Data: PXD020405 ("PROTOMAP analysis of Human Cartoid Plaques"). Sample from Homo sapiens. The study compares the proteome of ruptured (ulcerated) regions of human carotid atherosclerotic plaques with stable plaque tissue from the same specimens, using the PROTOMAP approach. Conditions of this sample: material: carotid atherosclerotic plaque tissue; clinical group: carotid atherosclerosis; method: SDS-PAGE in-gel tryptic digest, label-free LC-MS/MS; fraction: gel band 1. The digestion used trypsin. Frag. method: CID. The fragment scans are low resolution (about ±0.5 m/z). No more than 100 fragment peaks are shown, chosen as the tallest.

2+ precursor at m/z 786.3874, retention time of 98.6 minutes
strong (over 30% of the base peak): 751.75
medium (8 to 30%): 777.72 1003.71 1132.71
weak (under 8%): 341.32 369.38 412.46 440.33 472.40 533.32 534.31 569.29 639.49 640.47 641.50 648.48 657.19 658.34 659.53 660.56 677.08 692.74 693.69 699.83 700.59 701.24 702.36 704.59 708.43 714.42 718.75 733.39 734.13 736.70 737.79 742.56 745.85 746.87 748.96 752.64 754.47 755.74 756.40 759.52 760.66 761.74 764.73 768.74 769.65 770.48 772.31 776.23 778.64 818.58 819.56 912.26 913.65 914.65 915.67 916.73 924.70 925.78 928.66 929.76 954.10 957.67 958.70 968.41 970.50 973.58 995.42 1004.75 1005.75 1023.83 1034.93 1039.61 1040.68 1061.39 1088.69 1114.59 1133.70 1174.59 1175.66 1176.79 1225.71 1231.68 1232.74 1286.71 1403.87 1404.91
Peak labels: {"533.32": "y4", "648.48": "y5 +D", "818.58": "y7 +GL", "1003.71": "y9 +GQ", "1132.71": "y10 +E", "1231.68": "y11 +V", "341.32": "b3 +APD[Carbamidomethyl]", "440.33": "b4 +V", "569.29": "b5 +E", "754.47": "b7 +GQ", "1039.61": "b10 +GLD", "777.72": "p-H2O^2+", "534.31": "y4 M+1", "819.56": "y7 M+1", "1004.75": "y9 M+1", "1040.68": "b10 M+1", "1133.70": "y10 M+1", "1232.74": "y11 M+1"}
Candidate peptides: {"APD[Carbamidomethyl]VEGQGLDWSLK": "65%", "[Carbamidomethyl]-APDVEGQGLDWSLK": "20%"}
Source protein: Neuroblast differentiation-associated protein AHNAK (AHNAK, Q09666)
Position in protein: 1112-1125
Observed mass: 1570.760 Da